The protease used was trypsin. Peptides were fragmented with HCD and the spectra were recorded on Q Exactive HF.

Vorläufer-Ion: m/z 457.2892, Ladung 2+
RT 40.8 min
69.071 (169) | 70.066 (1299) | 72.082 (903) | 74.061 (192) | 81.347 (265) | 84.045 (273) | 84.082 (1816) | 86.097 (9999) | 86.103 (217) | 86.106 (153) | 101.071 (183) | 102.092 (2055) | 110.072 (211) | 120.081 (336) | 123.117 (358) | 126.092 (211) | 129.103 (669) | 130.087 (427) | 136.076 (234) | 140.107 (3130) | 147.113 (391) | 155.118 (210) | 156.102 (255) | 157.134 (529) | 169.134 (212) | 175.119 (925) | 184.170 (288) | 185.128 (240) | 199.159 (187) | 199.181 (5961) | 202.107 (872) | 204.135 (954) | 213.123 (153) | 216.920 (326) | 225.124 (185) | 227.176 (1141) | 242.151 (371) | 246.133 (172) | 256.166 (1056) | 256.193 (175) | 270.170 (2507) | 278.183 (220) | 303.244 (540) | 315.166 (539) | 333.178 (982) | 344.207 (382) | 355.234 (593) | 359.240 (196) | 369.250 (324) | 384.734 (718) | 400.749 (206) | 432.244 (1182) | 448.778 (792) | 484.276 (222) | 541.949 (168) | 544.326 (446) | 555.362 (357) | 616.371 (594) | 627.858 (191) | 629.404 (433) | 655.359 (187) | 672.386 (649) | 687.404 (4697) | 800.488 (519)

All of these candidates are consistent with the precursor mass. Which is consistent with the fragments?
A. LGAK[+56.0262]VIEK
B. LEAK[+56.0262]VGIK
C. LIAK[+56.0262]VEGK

Result: C, LIAK[+56.0262]VEGK.

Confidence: highly likely, 85%
Matched peaks:
y1	147.113
y2	204.135
y3	333.178
y4	432.244
y5	616.371
y6	687.404
y6²⁺	344.207
y7	800.488
y7²⁺	400.749
b2	227.176
y1-H2O	129.103
y1-NH3	130.087
y3-H2O	315.166
a2	199.181
prec-NH3²⁺	448.778
internal IA-CO	157.134
internal IA	185.128
internal AK[+56.0262]	256.166
internal AK[+56.0262]V	355.234
internal IAK[+56.0262]	369.250
internal AK[+56.0262]VE	484.276
imm V	72.082
imm E-H2O	84.045
imm K-NH3	84.082
imm L/I	86.097